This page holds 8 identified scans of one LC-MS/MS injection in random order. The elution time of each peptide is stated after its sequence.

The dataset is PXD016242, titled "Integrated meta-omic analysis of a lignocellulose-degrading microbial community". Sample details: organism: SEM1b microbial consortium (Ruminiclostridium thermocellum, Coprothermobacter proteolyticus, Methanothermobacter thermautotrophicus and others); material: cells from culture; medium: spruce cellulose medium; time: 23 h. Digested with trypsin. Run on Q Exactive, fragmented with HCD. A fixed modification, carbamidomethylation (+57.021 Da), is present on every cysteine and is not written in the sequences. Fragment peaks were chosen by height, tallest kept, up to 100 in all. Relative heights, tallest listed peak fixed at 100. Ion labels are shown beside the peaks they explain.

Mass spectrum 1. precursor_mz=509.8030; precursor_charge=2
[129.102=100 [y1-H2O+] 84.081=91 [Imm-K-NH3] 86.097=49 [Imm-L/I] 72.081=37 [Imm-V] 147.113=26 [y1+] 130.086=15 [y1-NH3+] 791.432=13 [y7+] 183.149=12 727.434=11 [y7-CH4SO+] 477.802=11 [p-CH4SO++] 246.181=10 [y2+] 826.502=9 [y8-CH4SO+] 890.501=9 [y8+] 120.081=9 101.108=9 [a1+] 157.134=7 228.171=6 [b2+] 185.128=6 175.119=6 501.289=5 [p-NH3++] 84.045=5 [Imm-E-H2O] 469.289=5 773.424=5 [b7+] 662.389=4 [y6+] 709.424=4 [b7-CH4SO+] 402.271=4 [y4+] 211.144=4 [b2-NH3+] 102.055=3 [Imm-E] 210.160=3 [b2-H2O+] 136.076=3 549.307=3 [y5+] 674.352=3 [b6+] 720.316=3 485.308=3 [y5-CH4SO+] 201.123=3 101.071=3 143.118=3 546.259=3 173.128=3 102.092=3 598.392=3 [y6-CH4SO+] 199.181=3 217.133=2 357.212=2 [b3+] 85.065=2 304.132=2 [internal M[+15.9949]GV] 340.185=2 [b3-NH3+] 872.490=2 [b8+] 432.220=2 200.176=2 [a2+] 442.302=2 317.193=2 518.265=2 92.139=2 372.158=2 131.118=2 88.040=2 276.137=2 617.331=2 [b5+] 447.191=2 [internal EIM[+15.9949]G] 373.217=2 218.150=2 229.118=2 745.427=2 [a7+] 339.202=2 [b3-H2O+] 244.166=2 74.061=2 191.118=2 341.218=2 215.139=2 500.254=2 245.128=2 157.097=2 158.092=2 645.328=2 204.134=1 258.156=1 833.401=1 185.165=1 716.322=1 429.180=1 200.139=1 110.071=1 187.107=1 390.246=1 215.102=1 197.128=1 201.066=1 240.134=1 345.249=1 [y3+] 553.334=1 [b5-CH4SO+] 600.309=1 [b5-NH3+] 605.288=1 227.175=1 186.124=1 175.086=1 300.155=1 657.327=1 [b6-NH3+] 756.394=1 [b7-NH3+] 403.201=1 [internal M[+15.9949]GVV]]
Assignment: KVEIM[+15.9949]GVVK
Probability correct: 0.99
Also possible: none
Retention time: 16.9 min

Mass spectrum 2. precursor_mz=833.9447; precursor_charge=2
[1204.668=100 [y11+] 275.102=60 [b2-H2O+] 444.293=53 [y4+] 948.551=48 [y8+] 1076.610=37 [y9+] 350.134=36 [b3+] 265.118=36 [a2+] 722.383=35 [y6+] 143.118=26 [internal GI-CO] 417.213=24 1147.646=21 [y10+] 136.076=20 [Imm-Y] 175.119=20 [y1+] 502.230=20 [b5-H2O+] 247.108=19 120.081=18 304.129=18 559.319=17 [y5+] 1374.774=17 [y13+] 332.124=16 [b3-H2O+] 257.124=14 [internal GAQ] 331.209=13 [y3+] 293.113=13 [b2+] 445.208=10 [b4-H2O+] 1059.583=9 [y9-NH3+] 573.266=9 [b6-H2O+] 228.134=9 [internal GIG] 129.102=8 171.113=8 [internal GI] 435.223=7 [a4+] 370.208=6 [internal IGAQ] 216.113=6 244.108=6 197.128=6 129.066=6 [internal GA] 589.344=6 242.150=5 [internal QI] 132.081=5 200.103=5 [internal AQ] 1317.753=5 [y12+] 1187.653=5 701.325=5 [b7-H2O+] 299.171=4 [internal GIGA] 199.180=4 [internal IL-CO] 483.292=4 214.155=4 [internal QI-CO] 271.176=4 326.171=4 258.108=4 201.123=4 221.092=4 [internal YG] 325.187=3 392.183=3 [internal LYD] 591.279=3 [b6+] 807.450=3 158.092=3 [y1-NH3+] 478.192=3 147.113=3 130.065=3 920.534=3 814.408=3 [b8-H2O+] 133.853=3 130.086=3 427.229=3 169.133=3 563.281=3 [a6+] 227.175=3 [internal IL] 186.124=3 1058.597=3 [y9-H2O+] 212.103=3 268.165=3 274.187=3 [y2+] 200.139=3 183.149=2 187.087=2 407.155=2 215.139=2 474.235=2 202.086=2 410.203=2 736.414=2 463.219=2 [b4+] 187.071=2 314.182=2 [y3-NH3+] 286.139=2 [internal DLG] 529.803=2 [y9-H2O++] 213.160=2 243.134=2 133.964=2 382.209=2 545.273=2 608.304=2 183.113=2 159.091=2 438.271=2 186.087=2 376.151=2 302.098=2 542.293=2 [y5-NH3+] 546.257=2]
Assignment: EYGIGAQILYDLGVR
Probability correct: 0.99
Also possible: none
Retention time: 65.0 min

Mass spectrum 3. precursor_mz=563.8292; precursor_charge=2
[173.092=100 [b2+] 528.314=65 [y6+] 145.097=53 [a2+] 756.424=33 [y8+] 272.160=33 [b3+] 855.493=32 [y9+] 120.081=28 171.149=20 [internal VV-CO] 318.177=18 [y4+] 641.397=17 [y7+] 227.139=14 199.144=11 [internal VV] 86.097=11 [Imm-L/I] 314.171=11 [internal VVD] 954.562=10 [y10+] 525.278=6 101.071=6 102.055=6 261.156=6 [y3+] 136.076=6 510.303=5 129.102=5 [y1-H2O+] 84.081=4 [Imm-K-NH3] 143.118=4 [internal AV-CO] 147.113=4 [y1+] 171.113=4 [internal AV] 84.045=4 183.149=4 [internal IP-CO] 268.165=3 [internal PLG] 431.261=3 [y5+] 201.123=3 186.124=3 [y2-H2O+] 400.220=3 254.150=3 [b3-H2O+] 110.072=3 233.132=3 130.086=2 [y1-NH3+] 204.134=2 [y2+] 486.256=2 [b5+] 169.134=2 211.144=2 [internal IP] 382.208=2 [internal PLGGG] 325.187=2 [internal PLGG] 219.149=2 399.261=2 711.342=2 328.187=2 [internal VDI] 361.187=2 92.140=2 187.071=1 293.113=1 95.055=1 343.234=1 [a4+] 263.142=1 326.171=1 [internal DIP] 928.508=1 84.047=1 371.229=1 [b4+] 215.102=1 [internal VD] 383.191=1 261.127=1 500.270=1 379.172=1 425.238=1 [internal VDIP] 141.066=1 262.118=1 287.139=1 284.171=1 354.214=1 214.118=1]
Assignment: TAVVDIPLGGGK
Probability correct: 0.99
Also possible: none
Retention time: 34.1 min

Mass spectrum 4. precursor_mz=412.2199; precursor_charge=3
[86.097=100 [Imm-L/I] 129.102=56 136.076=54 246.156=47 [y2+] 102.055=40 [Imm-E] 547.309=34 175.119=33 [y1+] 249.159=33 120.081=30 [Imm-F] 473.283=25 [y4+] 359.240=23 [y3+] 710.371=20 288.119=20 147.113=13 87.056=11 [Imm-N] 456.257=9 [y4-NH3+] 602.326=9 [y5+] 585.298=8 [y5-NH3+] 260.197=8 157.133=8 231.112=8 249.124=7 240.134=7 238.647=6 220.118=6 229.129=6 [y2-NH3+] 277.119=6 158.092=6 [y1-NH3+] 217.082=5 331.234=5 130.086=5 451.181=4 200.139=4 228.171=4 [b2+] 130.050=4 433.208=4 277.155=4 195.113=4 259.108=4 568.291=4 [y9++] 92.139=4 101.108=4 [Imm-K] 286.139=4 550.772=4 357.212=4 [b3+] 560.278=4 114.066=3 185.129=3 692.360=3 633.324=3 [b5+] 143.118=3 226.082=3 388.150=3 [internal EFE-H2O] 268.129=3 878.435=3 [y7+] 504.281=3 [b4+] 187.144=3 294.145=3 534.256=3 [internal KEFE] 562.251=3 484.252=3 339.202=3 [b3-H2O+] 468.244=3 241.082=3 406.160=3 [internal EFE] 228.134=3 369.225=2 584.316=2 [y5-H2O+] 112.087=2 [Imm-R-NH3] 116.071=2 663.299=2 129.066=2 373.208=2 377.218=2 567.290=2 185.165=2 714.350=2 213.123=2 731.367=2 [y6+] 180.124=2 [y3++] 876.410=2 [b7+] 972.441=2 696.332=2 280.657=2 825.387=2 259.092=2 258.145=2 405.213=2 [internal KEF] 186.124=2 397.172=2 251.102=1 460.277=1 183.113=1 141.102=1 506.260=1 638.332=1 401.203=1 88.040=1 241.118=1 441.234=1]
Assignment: VKEFEENLAR
Probability correct: 0.99
Also possible: none
Apparently also in the isolation window: LYSEAIK/2 at m/z 412.23, with y1+ 147.113, y2+ 260.197, b2+ 277.155, y3+ 331.234, y4+ 460.277, y5+ 547.309, y6+ 710.371
Retention time: 17.5 min

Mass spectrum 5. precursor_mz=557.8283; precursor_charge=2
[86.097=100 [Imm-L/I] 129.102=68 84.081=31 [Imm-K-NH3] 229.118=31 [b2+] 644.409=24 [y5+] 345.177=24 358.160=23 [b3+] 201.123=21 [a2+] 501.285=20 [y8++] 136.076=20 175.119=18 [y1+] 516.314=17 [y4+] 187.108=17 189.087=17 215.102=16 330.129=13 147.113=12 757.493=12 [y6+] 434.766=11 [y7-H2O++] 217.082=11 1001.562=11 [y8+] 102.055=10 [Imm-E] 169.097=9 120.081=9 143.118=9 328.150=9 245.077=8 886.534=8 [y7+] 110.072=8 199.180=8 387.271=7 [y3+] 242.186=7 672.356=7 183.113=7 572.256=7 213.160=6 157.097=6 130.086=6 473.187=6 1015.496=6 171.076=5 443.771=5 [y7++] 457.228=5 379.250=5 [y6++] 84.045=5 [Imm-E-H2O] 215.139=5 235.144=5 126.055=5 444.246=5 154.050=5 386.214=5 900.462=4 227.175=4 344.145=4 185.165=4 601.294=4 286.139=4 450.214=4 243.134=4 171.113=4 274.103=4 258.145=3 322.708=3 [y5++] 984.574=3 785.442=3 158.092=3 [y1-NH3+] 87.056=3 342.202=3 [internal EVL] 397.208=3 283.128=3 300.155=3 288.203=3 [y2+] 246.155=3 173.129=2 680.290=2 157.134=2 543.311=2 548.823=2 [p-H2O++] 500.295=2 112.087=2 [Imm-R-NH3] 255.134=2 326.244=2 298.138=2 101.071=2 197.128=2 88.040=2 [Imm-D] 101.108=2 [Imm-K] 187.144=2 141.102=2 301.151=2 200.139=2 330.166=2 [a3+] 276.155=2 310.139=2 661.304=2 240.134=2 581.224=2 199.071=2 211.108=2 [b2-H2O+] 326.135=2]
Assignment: IDELKEVLR
Probability correct: 0.99
Also possible: none
Retention time: 26.2 min

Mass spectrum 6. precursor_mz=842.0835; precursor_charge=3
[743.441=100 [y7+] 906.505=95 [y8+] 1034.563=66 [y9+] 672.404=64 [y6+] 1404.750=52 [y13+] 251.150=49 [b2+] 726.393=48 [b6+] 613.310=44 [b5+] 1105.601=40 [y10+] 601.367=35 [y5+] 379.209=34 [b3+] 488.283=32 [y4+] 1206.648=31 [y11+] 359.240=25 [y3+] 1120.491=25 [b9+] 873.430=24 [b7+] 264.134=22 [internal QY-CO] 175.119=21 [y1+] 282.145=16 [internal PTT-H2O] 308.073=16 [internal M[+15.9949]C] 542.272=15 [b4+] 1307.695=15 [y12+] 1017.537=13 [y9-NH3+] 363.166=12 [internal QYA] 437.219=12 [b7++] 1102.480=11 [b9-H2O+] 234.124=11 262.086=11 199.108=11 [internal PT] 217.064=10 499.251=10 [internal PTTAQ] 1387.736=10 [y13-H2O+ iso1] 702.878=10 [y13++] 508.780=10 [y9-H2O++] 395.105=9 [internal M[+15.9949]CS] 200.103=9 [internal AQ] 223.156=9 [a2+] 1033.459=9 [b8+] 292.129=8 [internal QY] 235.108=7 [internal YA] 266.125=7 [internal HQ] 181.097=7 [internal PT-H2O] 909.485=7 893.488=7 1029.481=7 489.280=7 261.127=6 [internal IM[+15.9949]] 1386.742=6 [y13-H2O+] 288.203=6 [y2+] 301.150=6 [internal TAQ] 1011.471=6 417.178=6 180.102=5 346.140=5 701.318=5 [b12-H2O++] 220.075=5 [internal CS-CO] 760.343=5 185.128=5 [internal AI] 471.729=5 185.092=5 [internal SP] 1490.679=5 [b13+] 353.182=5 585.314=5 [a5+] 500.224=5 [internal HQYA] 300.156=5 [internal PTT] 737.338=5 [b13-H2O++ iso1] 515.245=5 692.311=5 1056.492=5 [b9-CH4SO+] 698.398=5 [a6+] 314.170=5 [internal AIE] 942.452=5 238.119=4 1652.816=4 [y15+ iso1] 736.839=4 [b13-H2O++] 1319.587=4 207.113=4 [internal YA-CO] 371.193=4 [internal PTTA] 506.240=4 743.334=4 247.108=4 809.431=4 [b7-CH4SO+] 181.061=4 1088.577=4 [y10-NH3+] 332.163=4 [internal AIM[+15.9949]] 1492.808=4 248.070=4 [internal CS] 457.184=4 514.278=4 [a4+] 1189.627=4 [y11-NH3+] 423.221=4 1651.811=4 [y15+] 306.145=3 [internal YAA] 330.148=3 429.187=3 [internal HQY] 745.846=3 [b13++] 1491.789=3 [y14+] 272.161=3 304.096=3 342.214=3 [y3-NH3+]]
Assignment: IHQYAIM[+15.9949]CSPTTAQYAAIEALR
Probability correct: 0.99
Also possible: none
Retention time: 38.1 min

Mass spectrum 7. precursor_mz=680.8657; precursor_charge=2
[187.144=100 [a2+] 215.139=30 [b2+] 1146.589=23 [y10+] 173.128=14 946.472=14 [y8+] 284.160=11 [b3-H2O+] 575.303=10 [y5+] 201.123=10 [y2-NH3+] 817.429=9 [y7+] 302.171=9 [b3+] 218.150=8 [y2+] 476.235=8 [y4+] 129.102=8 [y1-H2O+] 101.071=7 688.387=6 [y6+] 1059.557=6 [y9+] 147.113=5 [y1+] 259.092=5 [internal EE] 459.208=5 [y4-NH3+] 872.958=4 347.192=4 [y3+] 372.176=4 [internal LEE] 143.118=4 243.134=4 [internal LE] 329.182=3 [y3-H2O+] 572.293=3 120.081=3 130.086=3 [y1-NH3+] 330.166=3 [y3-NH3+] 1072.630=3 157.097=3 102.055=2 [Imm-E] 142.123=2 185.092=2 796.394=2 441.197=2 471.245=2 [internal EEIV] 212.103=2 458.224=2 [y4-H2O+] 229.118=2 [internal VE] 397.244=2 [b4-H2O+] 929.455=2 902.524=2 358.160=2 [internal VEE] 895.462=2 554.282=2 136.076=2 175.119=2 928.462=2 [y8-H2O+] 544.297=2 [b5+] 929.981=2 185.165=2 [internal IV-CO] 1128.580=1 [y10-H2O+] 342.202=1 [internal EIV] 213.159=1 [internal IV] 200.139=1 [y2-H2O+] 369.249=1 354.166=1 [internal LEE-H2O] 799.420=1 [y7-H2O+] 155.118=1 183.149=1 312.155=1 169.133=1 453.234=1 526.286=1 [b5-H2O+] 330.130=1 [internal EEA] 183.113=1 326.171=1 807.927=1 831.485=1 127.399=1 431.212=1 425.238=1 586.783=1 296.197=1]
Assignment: TLSLEEIVEEAK
Probability correct: 0.99
Also possible: none
Retention time: 49.2 min

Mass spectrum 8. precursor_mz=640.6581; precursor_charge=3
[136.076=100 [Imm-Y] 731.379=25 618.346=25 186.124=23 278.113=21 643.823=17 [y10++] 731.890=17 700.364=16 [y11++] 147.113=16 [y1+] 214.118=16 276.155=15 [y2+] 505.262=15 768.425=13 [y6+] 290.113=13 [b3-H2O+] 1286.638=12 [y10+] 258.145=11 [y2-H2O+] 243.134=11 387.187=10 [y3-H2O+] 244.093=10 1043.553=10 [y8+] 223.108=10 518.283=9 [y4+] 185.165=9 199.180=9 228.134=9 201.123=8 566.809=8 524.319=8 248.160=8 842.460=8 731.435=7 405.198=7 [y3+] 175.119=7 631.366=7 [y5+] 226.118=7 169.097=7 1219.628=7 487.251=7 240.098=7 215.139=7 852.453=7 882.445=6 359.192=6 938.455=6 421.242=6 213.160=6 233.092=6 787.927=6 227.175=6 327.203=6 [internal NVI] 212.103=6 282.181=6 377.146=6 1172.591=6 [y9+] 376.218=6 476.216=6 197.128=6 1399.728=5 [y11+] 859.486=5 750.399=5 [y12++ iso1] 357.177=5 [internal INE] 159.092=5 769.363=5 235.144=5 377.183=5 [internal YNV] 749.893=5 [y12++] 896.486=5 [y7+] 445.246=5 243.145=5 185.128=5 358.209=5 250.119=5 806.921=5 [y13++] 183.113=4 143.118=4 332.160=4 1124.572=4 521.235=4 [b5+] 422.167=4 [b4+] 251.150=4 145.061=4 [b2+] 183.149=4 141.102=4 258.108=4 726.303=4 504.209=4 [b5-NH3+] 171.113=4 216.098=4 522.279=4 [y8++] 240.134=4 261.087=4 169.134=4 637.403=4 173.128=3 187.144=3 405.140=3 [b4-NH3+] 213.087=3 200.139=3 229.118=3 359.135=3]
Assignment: GSYNVINEFQHLIEEK
Probability correct: 0.99
Also possible: none
Retention time: 52.3 min